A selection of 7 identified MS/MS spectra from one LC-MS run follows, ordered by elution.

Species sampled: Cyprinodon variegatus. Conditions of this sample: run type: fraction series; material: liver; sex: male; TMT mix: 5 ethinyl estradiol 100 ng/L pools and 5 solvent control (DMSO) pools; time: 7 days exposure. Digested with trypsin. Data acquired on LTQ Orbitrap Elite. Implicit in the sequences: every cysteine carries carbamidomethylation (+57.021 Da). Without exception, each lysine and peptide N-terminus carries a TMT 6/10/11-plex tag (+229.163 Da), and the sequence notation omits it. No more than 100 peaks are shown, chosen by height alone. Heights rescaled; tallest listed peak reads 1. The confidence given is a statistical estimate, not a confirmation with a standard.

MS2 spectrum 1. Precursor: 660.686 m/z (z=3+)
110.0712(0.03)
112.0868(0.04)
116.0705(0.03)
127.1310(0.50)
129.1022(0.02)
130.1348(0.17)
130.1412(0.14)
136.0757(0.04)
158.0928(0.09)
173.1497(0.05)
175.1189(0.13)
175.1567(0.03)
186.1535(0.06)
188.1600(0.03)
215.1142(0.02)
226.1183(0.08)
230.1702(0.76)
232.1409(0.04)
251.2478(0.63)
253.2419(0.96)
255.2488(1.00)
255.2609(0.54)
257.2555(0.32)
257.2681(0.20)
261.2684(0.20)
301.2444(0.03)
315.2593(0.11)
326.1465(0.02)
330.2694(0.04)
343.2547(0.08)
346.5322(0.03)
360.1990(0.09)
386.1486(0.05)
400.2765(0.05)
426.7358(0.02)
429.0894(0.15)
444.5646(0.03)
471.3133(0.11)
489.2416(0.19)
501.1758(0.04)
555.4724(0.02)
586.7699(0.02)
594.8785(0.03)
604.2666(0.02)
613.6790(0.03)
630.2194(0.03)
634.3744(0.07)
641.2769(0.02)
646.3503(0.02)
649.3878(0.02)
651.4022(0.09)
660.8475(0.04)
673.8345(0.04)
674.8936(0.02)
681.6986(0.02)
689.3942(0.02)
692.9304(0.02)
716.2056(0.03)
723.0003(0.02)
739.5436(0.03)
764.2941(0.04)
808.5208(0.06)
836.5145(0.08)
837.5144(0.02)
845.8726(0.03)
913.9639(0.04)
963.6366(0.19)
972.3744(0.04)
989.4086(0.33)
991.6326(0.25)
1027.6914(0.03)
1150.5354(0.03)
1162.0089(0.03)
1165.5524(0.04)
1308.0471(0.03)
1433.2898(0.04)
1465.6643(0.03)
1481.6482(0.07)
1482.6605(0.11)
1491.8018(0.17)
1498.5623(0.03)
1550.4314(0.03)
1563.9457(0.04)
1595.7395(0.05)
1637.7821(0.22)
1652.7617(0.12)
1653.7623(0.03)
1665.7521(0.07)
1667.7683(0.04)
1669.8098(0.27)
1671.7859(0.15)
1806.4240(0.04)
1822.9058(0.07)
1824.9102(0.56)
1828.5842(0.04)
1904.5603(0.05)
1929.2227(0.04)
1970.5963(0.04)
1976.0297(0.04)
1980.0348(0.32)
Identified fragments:
175.1189 y1 +R
232.1409 y2 +G
360.1990 y3 +Q
489.2416 y4 +E
604.2666 y5 +D
764.2941 y6 +C
989.4086 y8 +PQ
673.8345 y9++ +K
1637.7821 y12 +GAY
343.2547 b1 +I
400.2765 b2 +G
471.3133 b3 +A
634.3744 b4 +Y
991.6326 b5 +K
1491.8018 b9
158.0928 y1-NH3
215.1142 y2-NH3
972.3744 y8-NH3
315.2593 a1
963.6366 a5
1980.0348 precursor
112.0868 imm. R-NH3
136.0757 imm. Y
230.1702 tag ion
127.1310 reporter
130.1348 reporter
130.1412 reporter
Candidates:
- IGAYKPQCDEQGR (prob. 99%)
Molecular formula: C79[13C]8H140N22[15N]2O26S
Bond coverage: 11 of 12
Organism: Cyprinodon variegatus

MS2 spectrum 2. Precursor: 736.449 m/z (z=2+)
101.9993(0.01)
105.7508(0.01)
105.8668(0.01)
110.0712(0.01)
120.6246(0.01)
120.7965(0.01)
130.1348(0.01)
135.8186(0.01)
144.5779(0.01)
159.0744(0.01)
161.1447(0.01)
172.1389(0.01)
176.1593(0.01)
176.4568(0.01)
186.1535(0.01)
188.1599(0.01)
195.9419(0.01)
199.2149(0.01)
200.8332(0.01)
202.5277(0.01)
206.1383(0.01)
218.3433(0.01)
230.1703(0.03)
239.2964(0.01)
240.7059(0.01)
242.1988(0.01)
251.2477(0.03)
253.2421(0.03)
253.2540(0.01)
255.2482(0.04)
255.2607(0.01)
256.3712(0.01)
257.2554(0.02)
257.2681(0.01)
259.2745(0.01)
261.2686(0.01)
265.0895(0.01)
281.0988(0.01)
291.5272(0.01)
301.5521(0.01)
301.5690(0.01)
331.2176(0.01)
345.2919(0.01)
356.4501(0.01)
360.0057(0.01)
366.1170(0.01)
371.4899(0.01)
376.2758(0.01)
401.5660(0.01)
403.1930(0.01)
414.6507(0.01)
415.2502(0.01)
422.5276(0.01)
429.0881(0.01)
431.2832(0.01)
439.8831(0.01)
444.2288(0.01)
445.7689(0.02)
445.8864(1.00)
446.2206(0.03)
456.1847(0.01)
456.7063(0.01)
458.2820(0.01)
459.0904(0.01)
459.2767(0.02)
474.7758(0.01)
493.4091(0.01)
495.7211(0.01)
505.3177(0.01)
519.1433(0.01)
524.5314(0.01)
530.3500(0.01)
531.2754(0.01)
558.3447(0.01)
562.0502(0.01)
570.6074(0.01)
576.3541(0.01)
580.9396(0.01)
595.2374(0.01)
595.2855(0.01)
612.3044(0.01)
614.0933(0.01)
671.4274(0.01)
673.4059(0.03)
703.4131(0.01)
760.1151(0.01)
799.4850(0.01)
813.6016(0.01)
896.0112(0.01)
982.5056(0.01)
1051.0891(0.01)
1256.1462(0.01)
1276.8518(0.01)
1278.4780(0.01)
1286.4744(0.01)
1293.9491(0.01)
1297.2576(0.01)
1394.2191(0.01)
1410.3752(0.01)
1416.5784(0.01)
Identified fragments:
376.2758 y1 +K
505.3177 y2 +E
576.3541 y3 +A
673.4059 y4 +P
331.2176 b1 +T
459.2767 b2 +Q
558.3447 b3 +V
671.4274 b4 +L
799.4850 b5 +Q
431.2832 a2
530.3500 a3
230.1703 tag ion
130.1348 reporter
Candidates:
- TQVLQPAEK (prob. 90%)
Molecular formula: C60[13C]8H116N14[15N]2O19
Bond coverage: 8 of 8
Organism: Cyprinodon variegatus

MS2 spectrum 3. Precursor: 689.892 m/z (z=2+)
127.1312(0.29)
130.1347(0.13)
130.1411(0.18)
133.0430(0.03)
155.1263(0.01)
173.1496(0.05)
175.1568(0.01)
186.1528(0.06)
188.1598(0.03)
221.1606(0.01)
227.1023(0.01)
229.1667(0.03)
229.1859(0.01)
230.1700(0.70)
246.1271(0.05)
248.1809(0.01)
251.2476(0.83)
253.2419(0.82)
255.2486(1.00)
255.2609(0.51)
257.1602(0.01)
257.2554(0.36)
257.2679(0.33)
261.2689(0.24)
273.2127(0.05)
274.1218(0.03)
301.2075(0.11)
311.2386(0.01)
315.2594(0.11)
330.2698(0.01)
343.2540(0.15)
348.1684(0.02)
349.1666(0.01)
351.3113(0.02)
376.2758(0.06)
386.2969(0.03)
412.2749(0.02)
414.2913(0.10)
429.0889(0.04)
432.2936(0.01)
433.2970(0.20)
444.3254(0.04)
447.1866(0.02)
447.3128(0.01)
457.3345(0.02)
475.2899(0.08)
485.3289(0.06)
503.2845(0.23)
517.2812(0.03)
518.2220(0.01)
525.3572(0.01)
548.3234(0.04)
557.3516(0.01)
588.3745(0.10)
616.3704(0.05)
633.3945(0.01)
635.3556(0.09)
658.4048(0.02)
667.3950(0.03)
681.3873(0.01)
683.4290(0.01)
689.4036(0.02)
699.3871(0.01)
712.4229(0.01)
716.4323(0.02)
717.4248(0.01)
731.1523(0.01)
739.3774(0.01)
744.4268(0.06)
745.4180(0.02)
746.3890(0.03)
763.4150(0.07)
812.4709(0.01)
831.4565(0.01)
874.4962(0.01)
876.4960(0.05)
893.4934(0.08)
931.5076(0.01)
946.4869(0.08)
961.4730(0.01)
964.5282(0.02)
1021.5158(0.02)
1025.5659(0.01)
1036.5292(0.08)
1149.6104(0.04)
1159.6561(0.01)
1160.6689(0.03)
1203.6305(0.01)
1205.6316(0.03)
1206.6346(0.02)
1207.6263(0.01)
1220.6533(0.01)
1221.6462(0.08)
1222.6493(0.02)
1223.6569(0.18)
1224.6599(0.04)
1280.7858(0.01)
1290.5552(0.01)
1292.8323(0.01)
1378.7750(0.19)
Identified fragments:
376.2758 y1 +K
433.2970 y2 +G
548.3234 y3 +D
635.3556 y4 +S
763.4150 y5 +Q
876.4960 y6 +I
1036.5292 y7 +C
343.2540 b1 +L
503.2845 b2 +C
616.3704 b3 +I
744.4268 b4 +Q
831.4565 b5 +S
946.4869 b6 +D
746.3890 y5-NH3
315.2594 a1
475.2899 a2
588.3745 a3
716.4323 a4
1378.7750 precursor
133.0430 imm. C(cam)
230.1700 tag ion
127.1312 reporter
130.1347 reporter
130.1411 reporter
Candidates:
- LCIQSDGK (prob. 99%)
Molecular formula: C53[13C]8H105N13[15N]2O18S
Bond coverage: 7 of 7
Organism: Cyprinodon variegatus

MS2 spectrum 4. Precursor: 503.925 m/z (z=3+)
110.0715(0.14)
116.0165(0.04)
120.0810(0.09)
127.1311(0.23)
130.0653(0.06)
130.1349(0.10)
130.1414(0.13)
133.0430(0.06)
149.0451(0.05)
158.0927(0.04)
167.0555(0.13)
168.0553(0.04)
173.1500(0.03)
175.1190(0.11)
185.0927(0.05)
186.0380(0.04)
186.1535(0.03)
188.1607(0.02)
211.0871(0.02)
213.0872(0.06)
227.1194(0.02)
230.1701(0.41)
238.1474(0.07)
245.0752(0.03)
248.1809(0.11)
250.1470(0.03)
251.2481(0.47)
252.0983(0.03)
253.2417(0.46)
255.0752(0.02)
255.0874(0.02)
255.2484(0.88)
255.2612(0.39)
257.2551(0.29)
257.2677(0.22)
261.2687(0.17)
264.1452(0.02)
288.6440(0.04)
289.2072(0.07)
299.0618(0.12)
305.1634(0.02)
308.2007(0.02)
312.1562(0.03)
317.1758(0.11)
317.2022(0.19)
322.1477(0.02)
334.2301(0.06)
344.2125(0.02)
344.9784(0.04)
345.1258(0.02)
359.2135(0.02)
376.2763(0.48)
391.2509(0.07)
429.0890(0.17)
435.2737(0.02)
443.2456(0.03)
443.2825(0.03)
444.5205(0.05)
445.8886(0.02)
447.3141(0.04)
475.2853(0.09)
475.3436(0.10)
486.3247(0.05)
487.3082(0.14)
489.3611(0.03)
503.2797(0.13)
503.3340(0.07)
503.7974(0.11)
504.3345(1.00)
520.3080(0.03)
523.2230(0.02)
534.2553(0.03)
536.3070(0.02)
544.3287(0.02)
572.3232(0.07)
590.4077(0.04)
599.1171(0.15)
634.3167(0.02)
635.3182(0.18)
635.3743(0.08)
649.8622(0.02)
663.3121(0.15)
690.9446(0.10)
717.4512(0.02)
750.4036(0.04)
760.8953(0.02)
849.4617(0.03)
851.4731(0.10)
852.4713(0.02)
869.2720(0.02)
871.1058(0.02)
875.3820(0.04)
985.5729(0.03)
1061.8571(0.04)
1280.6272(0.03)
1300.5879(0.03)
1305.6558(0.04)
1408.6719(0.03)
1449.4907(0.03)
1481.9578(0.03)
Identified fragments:
376.2763 y1 +K
475.3436 y2 +V
635.3743 y3 +C
750.4036 y4 +D
317.2022 b1 +S
663.3121 b3 +WC
289.2072 a1
475.2853 a2
635.3182 a3
133.0430 imm. C(cam)
230.1701 tag ion
127.1311 reporter
130.1349 reporter
130.1414 reporter
Candidates:
- SWCPDCVK (prob. 99%)
Molecular formula: C60[13C]8H106N14[15N]2O18S2
Bond coverage: 6 of 7
Organism: Cyprinodon variegatus

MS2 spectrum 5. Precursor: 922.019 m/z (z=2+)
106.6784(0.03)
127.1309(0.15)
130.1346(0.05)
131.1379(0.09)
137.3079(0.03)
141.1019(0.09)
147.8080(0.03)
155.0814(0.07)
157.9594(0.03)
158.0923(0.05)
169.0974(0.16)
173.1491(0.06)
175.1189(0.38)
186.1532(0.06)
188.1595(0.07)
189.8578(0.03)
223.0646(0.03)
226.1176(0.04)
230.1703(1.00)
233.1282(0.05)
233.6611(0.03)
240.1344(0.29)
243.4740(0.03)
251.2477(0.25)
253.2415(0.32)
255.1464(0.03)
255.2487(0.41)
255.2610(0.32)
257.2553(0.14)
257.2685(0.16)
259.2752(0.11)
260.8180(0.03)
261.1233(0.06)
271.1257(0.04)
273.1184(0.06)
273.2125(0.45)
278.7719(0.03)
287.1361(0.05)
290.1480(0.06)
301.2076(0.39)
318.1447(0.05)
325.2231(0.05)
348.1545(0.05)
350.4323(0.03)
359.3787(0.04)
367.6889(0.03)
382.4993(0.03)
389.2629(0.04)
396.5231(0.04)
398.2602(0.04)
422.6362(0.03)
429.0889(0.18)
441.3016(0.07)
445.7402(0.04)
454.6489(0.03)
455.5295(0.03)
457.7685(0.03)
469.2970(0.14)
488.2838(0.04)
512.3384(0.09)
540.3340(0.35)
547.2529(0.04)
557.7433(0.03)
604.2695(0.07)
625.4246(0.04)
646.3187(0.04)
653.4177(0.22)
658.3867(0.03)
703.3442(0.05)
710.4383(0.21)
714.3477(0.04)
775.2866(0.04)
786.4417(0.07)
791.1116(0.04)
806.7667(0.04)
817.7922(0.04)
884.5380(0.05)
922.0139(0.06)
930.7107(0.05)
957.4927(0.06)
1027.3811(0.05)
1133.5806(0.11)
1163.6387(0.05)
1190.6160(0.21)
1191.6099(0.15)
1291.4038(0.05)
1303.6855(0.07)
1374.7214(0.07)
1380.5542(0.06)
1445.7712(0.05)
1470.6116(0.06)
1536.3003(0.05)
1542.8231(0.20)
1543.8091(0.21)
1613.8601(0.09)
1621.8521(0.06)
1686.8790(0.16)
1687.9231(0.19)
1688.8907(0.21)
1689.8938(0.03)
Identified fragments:
175.1189 y1 +R
290.1480 y2 +D
488.2838 y4 +VV
658.3867 y6 +AV
786.4417 y7 +Q
1190.6160 y11
1445.7712 y14 +AAI
1542.8231 y15 +P
301.2076 b1 +A
398.2602 b2 +P
469.2970 b3 +A
540.3340 b4 +A
653.4177 b5 +I
710.4383 b6 +G
158.0923 y1-NH3
273.1184 y2-NH3
273.2125 a1
441.3016 a3
512.3384 a4
625.4246 a5
922.0139 precursor++
240.1344 internal PAA
287.1361 internal SQA
318.1447 internal GPY
348.1545 internal PYS
547.2529 internal PYSQA
646.3187 internal PYSQAV
230.1703 tag ion
127.1309 reporter
130.1346 reporter
131.1379 reporter
1191.6099 y11 13C
Candidates:
- APAAIGPYSQAVVVDR (prob. 99%)
Molecular formula: C80[13C]4H136N21[15N]O24
Bond coverage: 11 of 15

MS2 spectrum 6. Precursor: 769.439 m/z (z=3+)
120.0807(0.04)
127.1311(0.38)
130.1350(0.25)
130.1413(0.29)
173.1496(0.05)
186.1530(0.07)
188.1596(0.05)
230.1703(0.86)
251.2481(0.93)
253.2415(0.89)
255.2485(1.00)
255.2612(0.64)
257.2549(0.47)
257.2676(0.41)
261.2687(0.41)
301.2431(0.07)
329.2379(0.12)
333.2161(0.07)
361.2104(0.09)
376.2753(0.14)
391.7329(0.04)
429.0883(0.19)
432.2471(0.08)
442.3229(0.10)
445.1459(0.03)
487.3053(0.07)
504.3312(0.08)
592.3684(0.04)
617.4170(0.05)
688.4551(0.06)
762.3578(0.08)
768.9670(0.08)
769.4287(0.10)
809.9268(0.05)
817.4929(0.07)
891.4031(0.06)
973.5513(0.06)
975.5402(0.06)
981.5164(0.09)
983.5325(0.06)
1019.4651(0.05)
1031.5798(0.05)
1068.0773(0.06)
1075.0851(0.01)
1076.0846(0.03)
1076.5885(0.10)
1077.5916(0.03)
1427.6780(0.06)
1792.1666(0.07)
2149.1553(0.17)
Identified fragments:
376.2753 y1 +K
504.3312 y2 +Q
617.4170 y3 +L
688.4551 y4 +A
817.4929 y5 +E
973.5513 y13++
361.2104 b1 +M
432.2471 b2 +A
762.3578 b5 +NSE
891.4031 b6 +E
1019.4651 b7 +Q
809.9268 b10++ +LKE
487.3053 y2-NH3
333.2161 a1
230.1703 tag ion
127.1311 reporter
130.1350 reporter
130.1413 reporter
Candidates:
- MANSEEQLKEALQK (prob. 90%)
Molecular formula: C91[13C]12H175N22[15N]3O31S
Bond coverage: 10 of 13

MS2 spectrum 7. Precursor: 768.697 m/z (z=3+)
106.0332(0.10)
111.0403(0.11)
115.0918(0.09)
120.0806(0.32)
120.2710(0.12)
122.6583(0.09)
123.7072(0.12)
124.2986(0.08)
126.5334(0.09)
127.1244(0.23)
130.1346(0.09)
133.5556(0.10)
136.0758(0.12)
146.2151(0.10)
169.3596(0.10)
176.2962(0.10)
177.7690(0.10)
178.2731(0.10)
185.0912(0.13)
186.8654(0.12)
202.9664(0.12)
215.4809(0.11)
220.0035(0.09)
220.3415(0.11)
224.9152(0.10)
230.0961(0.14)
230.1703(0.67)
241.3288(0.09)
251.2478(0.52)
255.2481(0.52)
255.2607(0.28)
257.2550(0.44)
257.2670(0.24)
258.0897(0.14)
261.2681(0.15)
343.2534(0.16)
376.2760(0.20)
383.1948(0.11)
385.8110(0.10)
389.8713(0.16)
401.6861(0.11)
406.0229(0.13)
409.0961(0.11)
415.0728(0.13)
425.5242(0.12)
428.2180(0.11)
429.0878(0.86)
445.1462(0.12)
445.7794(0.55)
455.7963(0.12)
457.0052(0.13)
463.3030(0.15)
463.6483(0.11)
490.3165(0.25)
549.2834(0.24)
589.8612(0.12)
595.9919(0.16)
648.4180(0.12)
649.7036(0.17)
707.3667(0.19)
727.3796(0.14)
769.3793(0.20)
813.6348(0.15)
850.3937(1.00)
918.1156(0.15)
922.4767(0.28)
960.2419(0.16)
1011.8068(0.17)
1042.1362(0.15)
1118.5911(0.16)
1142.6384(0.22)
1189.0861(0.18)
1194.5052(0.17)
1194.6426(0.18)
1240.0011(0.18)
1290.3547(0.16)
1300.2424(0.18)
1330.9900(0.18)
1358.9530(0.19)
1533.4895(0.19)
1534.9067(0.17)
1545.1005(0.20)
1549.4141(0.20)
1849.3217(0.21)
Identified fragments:
376.2760 y1 +K
490.3165 y2 +N
922.4767 y6
549.2834 b3 +DFG
850.3937 b5 +WD
120.0806 imm. F
136.0758 imm. Y
230.1703 tag ion
127.1244 reporter
130.1346 reporter
Candidates:
- DFGWDPCFQPDGYNK (prob. 90%)
Molecular formula: C100[13C]8H148N22[15N]2O30S
Bond coverage: 5 of 14
Organism: Cyprinodon variegatus